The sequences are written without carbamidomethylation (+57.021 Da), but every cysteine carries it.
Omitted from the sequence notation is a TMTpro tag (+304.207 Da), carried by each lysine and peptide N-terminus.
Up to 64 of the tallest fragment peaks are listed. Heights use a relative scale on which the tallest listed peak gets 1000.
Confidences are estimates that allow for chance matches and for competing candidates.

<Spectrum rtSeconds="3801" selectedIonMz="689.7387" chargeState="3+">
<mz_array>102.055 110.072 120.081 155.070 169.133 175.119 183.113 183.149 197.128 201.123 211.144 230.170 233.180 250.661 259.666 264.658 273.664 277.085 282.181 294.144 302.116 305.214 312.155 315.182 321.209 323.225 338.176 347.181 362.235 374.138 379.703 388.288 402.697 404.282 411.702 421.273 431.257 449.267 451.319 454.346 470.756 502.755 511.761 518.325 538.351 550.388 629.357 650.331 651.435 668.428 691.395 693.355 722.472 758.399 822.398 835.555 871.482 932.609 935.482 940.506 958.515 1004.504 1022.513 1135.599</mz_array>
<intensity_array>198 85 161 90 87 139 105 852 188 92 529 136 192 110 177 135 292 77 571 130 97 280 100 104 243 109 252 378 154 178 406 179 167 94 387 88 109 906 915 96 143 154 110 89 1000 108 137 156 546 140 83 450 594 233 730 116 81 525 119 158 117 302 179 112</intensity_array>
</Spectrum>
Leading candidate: GSPM[+15.9949]EISLPIALSK, probability 99%
Mods: oxidation on M4 | Backbone bonds with an ion: 12 of 13 | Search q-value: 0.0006 | Taxon: Homo sapiens | Measured neutral mass: 2066.194 Da | Order not fixed by the main ion series: P3-M4
Fragment assignments: 538.351 -> y2+; 451.319 -> y1+; 449.267 -> b2+; 183.149 -> int. LP-CO; 822.398 -> b5+; 722.472 -> y4+; 282.181 -> int. PIA; 651.435 -> y3+; 211.144 -> int. LP; 932.609 -> y6+; 693.355 -> b4+; 1004.504 -> b7-H2O+; 305.214 -> intact tag; 758.399 -> b5-CH4SO+; 102.055 -> Imm-E; 1022.513 -> b7+; 374.138 -> int. PM[+15.9949]E; 362.235 -> b1+; 629.357 -> b4-CH4SO+; 935.482 -> b6+; 958.515 -> b7-CH4SO+; 835.555 -> y5+; 1135.599 -> b8+; 431.257 -> b2-H2O+; 183.113 -> int. IS-H2O; 201.123 -> int. IS; 518.325 -> a3+; 421.273 -> a2+; 871.482 -> b6-CH4SO+; 277.085 -> int. M[+15.9949]E

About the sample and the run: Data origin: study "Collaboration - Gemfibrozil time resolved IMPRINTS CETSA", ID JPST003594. Species sampled: Homo sapiens. Experimental condition: strain: PC3; fraction: 18. The digesting enzyme was trypsin. Recorded with HCD fragmentation (instrument: Q Exactive).